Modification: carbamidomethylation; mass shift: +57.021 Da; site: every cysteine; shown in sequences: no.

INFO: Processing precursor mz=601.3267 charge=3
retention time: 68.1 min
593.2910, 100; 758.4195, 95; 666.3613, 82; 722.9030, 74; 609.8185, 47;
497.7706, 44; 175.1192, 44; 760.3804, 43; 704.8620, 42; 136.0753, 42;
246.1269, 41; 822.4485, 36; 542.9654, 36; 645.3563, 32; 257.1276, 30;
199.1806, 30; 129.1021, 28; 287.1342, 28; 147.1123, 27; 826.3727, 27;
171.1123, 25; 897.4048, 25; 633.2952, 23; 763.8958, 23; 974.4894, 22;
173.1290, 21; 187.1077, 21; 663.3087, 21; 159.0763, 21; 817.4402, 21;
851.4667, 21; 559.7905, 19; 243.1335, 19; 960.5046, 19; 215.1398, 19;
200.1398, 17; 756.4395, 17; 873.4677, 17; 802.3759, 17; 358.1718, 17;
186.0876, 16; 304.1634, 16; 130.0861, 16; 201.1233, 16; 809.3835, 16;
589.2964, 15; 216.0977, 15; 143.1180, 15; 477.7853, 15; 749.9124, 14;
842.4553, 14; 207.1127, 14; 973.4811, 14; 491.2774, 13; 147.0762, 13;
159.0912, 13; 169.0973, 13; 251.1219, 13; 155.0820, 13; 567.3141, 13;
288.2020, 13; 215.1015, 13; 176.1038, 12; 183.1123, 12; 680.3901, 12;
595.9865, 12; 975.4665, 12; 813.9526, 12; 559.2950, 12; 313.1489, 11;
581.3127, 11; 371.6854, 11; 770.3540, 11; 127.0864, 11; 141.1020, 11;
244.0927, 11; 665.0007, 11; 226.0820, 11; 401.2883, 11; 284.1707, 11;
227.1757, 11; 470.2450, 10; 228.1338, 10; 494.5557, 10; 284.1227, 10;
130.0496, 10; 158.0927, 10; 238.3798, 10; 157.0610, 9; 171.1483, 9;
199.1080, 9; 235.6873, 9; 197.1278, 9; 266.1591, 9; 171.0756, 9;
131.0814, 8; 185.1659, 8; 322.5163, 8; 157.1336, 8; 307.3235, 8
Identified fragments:
131.0814,a2
136.0753,immonium Y
158.0927,y1-17
159.0763,b2
175.1192,y1
287.1342,b3
358.1718,b4
559.2950,y9^2
567.3141,b6-17
609.8185,y10^2
666.3613,y11^2
722.9030,y12^2
749.9124,y13-17^2
758.4195,y13^2
822.4485,b8
842.4553,y15-17^2
Candidates, best first:
* TGQALLTHLYQSSARR | 99%
Modifications: none; Molecular formula: C77H128N26O24; Monoisotopic mass: 1800.9595 Da; Explained intensity: 27%; Backbone bonds with an ion: 8 of 15; Protein: ELAV-like protein 3 (Elavl3, Q60900); Location: 210-225; Taxon: Mus musculus; Neutral mass: 1800.958 Da; Order not shown by the fragments: T1-G2, L9-R15

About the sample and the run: The sample comes from Mus musculus. Sample details: material: retina; genotype: Pde6b rd10 homozygous; health: retinitis pigmentosa model; time: postnatal day 38; setting: dark rearing to postnatal day 28, then cyclic light rearing for 9 days; sex: male. Digestion enzyme: trypsin. MS instrument: Q Exactive | fragmentation: HCD.